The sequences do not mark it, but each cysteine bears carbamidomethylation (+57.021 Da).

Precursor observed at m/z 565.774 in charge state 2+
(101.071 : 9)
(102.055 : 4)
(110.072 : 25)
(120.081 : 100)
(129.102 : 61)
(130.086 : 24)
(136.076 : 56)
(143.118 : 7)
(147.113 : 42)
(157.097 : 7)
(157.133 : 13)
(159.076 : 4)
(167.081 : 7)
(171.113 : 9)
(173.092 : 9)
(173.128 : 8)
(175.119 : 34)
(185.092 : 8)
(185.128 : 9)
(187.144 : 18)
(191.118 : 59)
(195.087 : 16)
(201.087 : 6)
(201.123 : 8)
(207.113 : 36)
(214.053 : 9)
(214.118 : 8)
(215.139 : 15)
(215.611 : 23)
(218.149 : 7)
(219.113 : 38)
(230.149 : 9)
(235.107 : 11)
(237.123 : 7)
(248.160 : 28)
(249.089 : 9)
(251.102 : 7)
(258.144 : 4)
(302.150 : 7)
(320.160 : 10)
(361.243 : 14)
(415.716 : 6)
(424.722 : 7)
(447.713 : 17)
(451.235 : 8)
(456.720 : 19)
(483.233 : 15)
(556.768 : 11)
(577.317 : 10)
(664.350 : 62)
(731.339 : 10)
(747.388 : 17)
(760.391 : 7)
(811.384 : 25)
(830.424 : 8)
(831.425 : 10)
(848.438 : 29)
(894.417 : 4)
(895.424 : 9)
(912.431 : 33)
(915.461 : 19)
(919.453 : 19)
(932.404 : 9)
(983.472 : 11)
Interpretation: FATM[+15.9949]SSEITK
Conf.: 0.99
Also possible: -
Calculated monoisotopic mass: 1129.5325 Da
Annotation:
mz,ion
102.055,immonium E
120.081,immonium F
129.102,y1-H2O
130.086,y1-NH3
147.113,y1
173.092,internal AT
187.144,internal IT-CO
191.118,a2
215.139,internal IT
219.113,b2
230.149,y2-H2O
248.160,y2
249.089,internal TM[+15.9949]
302.150,b3-H2O
320.160,b3
361.243,y3
424.722,y8-CH4SO++
447.713,y8-H2O++
456.720,y8++
483.233,y9-H2O++
556.768,prec-H2O++
577.317,y5
664.350,y6
747.388,y7-CH4SO
811.384,y7
848.438,y8-CH4SO
894.417,y8-H2O
912.431,y8
983.472,y9

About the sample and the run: Conditions of this sample: organism: microbial mat metagenome (Epsilon- and Gammaproteobacteria); material: filamentous microbial biofilm; setting: shallow-water marine gas vent, about 3 m depth; extract: total protein, Laemmli buffer and urea, in-gel trypsin digest; method: label-free nanoLC-MS/MS, C18, Q Exactive HF, data-dependent acquisition. The protease used was trypsin.